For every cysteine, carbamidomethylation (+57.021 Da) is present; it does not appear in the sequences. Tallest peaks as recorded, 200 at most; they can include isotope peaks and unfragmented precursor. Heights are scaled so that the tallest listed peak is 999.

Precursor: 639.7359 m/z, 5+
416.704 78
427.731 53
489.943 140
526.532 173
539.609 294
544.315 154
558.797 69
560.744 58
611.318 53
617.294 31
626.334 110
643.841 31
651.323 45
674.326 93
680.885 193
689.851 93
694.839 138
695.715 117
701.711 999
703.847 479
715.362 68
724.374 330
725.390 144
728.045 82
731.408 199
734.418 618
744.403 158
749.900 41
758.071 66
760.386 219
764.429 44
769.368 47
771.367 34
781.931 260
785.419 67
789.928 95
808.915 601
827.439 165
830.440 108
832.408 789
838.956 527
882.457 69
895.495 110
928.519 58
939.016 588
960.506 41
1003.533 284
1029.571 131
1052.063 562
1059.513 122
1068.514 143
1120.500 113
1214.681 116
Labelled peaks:
* 832.408 = y6
* 416.704 = y6^2
* 960.506 = y7 +K
* 703.847 = y11^2
* 760.386 = y12^2 +I
* 808.915 = y13^2 +P
* 539.609 = y13^3
* 558.797 = b10^2
* 689.851 = b12^2 +YV
* 789.928 = b14^2 +SI
* 694.839 = y11-H2O^2
* 724.374 = b13-H2O^2
Peptide call: LTKLSKDQSDYVSIPIEGPYKPPHYRY
Assignment confidence: very likely
Modified residues: none | Chemical formula: C148H224N36O43 | Calculated mass: 3193.6448 Da | Precursor mass error: -0.5 ppm | Matched intensity: 31% | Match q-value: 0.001 | Residues the ladder does not order: L1-D10, Y11-V12, S13-I14, E17-Y20, P22-Y27

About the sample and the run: Sample: Arabidopsis thaliana. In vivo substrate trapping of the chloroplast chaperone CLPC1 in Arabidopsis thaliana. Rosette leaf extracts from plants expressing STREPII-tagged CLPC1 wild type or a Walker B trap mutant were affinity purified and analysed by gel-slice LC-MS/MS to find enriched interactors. Sample details: material: rosette leaf, StrepTactin affinity eluate. The digesting enzyme was trypsin. The mass spectrometer used for acquisition was Q Exactive.